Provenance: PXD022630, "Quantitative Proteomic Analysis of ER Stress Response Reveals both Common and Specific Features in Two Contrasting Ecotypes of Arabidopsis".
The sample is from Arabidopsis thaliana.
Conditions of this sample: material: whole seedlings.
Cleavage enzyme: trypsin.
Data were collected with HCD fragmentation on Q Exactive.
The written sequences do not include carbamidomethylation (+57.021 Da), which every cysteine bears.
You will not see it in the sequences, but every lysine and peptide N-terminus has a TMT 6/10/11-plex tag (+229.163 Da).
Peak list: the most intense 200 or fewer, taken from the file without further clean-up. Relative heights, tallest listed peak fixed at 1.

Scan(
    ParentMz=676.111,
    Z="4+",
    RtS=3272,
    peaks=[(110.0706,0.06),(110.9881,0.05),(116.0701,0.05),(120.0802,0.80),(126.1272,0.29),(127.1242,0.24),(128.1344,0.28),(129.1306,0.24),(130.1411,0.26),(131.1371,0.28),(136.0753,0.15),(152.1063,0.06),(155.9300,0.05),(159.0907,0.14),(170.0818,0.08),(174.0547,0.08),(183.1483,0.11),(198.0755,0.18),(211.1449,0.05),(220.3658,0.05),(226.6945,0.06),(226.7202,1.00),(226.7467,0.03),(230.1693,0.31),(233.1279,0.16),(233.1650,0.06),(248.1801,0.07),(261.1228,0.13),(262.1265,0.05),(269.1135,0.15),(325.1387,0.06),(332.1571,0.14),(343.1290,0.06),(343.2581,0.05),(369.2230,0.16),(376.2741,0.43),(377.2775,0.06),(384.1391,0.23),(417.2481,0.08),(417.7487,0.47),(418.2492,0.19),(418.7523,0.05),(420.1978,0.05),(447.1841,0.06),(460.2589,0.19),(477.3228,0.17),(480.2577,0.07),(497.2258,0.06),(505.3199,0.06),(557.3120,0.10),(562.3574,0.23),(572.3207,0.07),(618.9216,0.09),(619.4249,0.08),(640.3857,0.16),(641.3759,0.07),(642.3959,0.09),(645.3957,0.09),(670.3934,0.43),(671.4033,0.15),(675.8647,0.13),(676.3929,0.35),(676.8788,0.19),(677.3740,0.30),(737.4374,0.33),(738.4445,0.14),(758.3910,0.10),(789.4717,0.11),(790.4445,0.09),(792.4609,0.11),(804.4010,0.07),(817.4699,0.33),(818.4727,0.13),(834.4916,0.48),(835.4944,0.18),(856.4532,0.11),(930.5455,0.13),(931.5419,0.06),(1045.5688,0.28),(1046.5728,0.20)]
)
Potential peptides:
1. TEPLFIDPYAACFLPPYTK: 0.99
Modified residues: only the fixed ones
Chemical formula: C124[13C]8H195N23[15N]2O33S
Monoisotopic mass: 2700.4279 Da
Share of listed intensity explained: 64%
Bond coverage: 11 of 18
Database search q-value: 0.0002
Precursor neutral mass: 2700.415 Da
Residues whose order the peaks leave open: T1-E2, P8-L14
Fragment assignments: 120.0802 imm. F, 126.1272 reporter, 127.1242 reporter, 128.1344 reporter, 129.1306 reporter, 130.1411 reporter, 131.1371 reporter, 136.0753 imm. Y, 183.1483 int PL-28, 211.1449 int PL, 230.1693 intact tag, 233.1279 int PY-28, 261.1228 int PY, 262.1265 int PY 13C, 332.1571 int PYA, 369.2230 y4(2+), 376.2741 y1, 377.2775 y1 13C, 417.7487 y5(2+), 418.2492 y5(2+) 13C, 418.7523 y5(2+) 13C2, 447.1841 int DPYA, 460.2589 b2, 477.3228 y2, 557.3120 b3, 640.3857 y3, 642.3959 a4, 670.3934 b4, 671.4033 b4 13C, 737.4374 y4, 738.4445 y4 13C, 789.4717 a5, 817.4699 b5, 818.4727 b5 13C, 834.4916 y5, 835.4944 y5 13C, 930.5455 b6, 931.5419 b6 13C, 1045.5688 b7, 1046.5728 b7 13C